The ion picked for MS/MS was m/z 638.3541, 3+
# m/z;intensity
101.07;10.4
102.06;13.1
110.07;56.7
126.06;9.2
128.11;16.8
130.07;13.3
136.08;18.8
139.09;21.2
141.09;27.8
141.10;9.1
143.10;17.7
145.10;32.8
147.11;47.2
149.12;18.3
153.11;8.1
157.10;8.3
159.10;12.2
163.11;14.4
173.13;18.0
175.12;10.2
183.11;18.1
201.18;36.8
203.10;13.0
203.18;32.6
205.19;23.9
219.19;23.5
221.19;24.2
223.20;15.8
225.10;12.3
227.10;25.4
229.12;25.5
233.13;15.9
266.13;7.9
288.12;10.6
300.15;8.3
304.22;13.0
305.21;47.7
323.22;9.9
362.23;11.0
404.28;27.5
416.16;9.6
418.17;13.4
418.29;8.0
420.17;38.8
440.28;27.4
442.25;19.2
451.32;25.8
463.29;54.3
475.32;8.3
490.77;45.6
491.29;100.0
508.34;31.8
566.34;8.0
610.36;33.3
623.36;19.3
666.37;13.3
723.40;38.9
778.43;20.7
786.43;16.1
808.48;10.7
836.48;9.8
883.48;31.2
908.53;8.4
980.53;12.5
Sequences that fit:
  (itraq8)-VFDGIPPPYD(cam)K(itraq8) (leaning, 75%)
Precursor neutral mass: 1912.040 Da
What each peak is:
136.08: Y immonium
404.28: b1
442.25: y4^2
451.32: y1
490.77: y5^2
623.36: y2
666.37: b3
723.40: b4
786.43: y3
808.48: a5
836.48: b5
883.48: y4
980.53: y5

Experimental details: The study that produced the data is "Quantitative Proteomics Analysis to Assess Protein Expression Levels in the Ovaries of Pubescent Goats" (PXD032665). Organism(s): Capra hircus. Digestion of the proteins employed trypsin. Instrument for these spectra: Q Exactive HF.